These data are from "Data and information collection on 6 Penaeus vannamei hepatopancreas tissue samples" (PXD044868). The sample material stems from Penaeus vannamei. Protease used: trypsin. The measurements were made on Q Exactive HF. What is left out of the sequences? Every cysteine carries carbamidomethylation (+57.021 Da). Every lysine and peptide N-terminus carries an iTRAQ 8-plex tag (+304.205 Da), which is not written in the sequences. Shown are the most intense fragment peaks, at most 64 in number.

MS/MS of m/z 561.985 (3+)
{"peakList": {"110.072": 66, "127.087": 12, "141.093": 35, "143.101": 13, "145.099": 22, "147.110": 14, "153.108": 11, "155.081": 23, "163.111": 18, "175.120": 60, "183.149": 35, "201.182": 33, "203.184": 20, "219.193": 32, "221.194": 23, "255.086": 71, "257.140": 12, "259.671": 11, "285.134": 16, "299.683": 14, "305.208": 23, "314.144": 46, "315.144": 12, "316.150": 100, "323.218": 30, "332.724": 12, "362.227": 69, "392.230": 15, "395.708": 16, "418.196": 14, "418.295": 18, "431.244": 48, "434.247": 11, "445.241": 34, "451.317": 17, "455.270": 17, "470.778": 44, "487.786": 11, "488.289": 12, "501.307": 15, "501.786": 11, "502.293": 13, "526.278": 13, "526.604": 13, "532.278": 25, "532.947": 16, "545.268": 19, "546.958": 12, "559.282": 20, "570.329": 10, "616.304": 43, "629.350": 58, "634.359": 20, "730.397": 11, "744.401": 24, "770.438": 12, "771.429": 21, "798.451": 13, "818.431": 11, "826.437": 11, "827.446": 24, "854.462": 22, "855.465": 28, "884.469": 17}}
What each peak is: y1 (175.120) | b2(2+) (259.671) | b3-NH3(2+) (299.683) | b1 (362.227) | b6(2+) (470.778) | b2-NH3 (501.307) | y9-H2O(2+) (526.278) | b8(2+) (570.329) | b9(2+) (634.359) | y6 (744.401)
Possible identities:
1) GRPPIDQAQLER: 98%
Formula: C65[13C]7H122N23[15N]O22
Calculated monoisotopic mass: 1682.9371 Da
Intensity explained: 18%
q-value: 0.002
Protein: Uncharacterized protein (C7M84_024239, A0A423U1P8)
Residues: 272-283
Taxon: Penaeus vannamei